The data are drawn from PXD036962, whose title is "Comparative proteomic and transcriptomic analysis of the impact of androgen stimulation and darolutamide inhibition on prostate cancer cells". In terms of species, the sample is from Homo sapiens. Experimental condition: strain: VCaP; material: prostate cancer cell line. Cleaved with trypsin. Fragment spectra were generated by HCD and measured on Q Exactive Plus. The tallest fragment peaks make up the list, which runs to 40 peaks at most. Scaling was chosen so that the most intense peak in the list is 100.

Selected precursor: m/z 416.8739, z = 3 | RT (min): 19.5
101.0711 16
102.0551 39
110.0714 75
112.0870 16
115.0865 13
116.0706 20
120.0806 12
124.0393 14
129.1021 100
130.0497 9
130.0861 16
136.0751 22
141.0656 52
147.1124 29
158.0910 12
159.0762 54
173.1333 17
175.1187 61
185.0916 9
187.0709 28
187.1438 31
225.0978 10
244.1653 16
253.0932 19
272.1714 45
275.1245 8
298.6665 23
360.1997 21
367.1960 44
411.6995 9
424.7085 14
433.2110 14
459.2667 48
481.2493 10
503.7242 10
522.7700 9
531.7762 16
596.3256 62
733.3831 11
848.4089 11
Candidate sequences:
#1 GETLN(deam)HHVNAR (confidence 99%)
Theoretical neutral mass: 1247.6007 Da
Share of listed intensity explained: 57%
Organism: Homo sapiens
Order taken from the database: G1-E2, N9-A10
Interpreted peaks: 102.0551 [immonium E], 110.0714 [immonium H], 112.0870 [immonium R-17], 158.0910 [y1-17], 159.0762 [a2], 175.1187 [y1], 187.0709 [b2], 225.0978 [int. N(deam)H-28], 253.0932 [int. N(deam)H], 275.1245 [int. HH], 298.6665 [y5(2+)], 360.1997 [y3], 367.1960 [y6(2+)], 424.7085 [y7(2+)], 459.2667 [y4], 481.2493 [y8(2+)], 522.7700 [y9-18(2+)], 531.7762 [y9(2+)], 596.3256 [y5], 733.3831 [y6], 848.4089 [y7]